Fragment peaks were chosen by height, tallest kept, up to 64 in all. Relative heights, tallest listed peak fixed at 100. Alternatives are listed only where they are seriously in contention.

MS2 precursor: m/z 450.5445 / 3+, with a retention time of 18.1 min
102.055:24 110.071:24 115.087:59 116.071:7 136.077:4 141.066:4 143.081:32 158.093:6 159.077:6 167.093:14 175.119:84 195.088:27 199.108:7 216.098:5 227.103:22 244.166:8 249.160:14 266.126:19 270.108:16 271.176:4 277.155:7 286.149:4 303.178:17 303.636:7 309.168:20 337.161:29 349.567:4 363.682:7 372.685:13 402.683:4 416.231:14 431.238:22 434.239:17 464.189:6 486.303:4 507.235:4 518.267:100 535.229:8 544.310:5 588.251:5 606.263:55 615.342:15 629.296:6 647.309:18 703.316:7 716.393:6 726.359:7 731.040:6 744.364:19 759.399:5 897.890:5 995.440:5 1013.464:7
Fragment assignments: 175.12 y1, 303.18 y2, 431.24 y3, 518.27 y4, 647.31 y5, 744.36 y6, 372.69 y6^2+, 1013.46 y9, 507.24 y9^2+, 143.08 b2, 337.16 b4, 606.26 b7, 303.64 b7^2+, 703.32 b8, 588.25 b12^2+, 158.09 y1-NH3, 286.15 y2-NH3, 629.30 y5-H2O, 726.36 y6-H2O, 363.68 y6-H2O^2+, 115.09 a2, 309.17 a4, 167.09 int(GH-CO), 195.09 int(GH), 199.11 int(PE-CO), 216.10 int(SQ), 227.10 int(PE), 266.13 int(AGH), 270.11 int(PGD), 102.06 imm. E, 110.07 imm. H
Possible identities: {"AAGHPGDPESQQR": "99%"}
Mods: none
Calculated monoisotopic mass: 1348.6120 Da
Share of listed intensity explained: 81%
Bond coverage: 8 of 12
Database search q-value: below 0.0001
Species: Homo sapiens

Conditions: The sample was taken from Homo sapiens. Conditions of this sample: strain: M9-ENL1; material: cell lysate; extract: neutravidin pull-down with biotinylated micheliolide probe. Digestion of the proteins employed trypsin. Tandem mass spectra were obtained on Q Exactive Plus by means of HCD fragmentation.